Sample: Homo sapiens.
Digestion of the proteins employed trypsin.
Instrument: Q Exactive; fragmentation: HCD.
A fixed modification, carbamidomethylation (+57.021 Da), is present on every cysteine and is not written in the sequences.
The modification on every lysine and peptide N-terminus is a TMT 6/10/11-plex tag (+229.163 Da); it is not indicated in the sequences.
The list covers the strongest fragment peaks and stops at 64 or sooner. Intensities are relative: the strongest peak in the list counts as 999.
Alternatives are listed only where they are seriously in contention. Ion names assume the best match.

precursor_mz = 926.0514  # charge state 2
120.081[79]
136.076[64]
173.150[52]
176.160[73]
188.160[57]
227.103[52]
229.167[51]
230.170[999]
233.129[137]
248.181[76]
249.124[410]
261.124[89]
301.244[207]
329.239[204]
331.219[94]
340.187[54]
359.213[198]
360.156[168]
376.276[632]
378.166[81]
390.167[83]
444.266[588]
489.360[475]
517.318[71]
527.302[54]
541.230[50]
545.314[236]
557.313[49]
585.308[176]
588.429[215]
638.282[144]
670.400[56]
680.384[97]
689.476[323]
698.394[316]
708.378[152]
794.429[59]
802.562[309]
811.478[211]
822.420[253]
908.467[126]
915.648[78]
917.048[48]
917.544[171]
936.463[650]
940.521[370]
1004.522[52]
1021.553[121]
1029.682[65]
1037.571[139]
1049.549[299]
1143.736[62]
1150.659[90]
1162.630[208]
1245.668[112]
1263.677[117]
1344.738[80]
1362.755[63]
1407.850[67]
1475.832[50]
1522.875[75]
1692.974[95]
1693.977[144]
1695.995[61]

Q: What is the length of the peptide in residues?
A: 12 residues in total.

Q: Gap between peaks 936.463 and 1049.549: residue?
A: The gap amounts to 113.086; the matching residue is leucine or isoleucine (L/I) at residue mass 113.084.

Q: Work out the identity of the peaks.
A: 376.276 = y1, 489.360 = y2, 588.429 = y3, 689.476 = y4, 802.562 = y5, 915.648 = y6, 1029.682 = y7, 1143.736 = y8, 1407.850 = y10, 1522.875 = y11, 329.239 = b1, 444.266 = b2, 545.314 = b3, 708.378 = b4, 822.420 = b5, 936.463 = b6, 1049.549 = b7, 1162.630 = b8, 1263.677 = b9, 1362.755 = b10, 1475.832 = b11, 527.302 = b3-H2O, 1245.668 = b9-H2O, 1344.738 = b10-H2O, 301.244 = a1, 517.318 = a3, 680.384 = a4, 794.429 = a5, 908.467 = a6, 1021.553 = a7, 917.048 = p-H2O++, 917.544 = p-NH3++, 136.076 = imm. Y, 230.170 = whole tag

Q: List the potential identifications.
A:
* VDTYNNILTVLK: 99%

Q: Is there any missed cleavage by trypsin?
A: Zero missed sites.

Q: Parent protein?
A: Vacuolar protein sorting-associated protein 35 (VPS35, Q96QK1), residues 406 to 417.

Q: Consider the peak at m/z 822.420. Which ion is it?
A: The ion at m/z 822.420 is b5, corresponding to the first 5 residues (VDTYN), charge 1+.

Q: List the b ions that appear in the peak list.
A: b1, b2, b3, b4, b5, b6, b7, b8, b9, b10 and b11.